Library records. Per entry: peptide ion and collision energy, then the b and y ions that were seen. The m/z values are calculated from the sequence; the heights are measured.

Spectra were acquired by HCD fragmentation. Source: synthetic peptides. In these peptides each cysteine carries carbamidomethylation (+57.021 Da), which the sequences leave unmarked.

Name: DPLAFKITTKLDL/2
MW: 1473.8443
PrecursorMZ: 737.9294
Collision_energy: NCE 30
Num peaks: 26
132.102 6 y1+
213.087 26 b2+
247.129 10 y2+
326.171 57 b3+
360.213 7 y3+
397.208 65 b4+
488.308 13 y4+
539.829 5 y9++
544.277 23 b5+
558.327 14 b10++
575.348 14 y10++
589.356 9 y5+
614.869 50 b11++
631.890 9 y11++
672.372 67 b6+
680.416 100 y12++
690.403 18 y6+
785.456 19 b7+
803.487 21 y7+
886.503 9 b8+
931.582 25 y8+
987.551 9 b9+
1078.651 32 y9+
1115.646 8 b10+
1149.688 24 y10+
1262.772 6 y11+

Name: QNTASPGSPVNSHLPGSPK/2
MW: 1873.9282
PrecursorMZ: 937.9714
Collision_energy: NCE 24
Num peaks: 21
243.109 16 b2+
244.166 19 y2+
331.198 12 y3+
344.156 6 b3+
415.194 12 b4+
485.272 88 y5+
502.226 42 b5+
598.356 9 y6+
687.362 40 y14++
730.878 19 y15++
743.332 13 b8+
816.921 12 y17++
873.942 6 y18++
936.490 6 y9+
1132.611 46 y11+
1219.643 7 y12+
1276.664 4 y13+
1373.717 100 y14+
1390.671 28 b14+
1460.749 24 y15+
1531.786 7 y16+

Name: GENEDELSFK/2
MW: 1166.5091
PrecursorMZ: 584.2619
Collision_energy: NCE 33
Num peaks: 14
147.113 40 y1+
187.071 79 b2+
294.181 52 y2+
301.114 16 b3+
381.213 100 y3+
430.157 5 b4+
491.230 5 y8++
494.297 42 y4+
545.184 1 b5+
623.340 41 y5+
674.226 1 b6+
738.367 88 y6+
867.409 46 y7+
981.452 85 y8+

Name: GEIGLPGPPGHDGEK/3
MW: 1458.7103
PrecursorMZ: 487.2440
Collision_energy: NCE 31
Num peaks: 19
147.113 3 y1+
187.071 18 b2+
300.155 4 b3+
333.177 8 y3+
357.177 9 b4+
370.172 5 y7++
418.698 61 y8++
447.209 12 y9++
448.204 2 y4+
470.261 2 b5+
495.736 100 y10++
552.278 3 y11++
580.788 1 y12++
585.263 2 y5+
642.284 4 y6+
739.337 26 y7+
836.390 14 y8+
893.411 17 y9+
990.464 10 y10+

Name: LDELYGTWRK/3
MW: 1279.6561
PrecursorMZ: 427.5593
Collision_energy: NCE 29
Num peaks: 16
147.113 5 y1+
229.118 20 b2+
295.674 2 y4++
303.214 3 y2+
324.185 8 y5++
358.161 35 b3+
405.716 37 y6++
462.259 32 y7++
471.245 2 b4+
489.293 15 y3+
526.780 20 y8++
584.293 61 y9++
590.341 15 y4+
647.362 100 y5+
810.426 88 y6+
923.510 19 y7+

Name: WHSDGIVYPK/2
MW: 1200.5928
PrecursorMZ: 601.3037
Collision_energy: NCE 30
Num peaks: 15
147.113 22 y1+
244.166 100 y2+
324.146 81 b2+
407.229 24 y3+
411.178 3 b3+
506.297 6 y4+
508.264 50 y9++
583.226 2 b5+
676.403 8 y6+
696.310 11 b6+
791.430 7 y7+
795.378 17 b7+
878.462 61 y8+
958.442 14 b8+
1015.521 6 y9+